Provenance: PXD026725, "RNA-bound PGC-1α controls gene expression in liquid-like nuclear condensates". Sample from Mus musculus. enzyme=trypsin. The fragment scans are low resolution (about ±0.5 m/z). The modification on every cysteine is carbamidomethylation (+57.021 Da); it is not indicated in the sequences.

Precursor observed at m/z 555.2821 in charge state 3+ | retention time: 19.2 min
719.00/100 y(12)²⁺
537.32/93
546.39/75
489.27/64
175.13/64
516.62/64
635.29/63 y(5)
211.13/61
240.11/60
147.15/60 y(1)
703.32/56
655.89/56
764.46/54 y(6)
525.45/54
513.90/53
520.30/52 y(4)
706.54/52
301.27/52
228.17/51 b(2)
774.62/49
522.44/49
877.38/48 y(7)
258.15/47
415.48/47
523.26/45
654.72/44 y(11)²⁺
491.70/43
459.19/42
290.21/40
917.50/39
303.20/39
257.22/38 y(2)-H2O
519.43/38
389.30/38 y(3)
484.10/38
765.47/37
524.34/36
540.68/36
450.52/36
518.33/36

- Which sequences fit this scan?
  VQKSSKELEDMNQK
Estimated confidence: 0.99

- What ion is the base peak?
  The ion y(12)²⁺ gives the peak at m/z 719.00; it corresponds to the last 12 residues (KSSKELEDMNQK), charge 2+.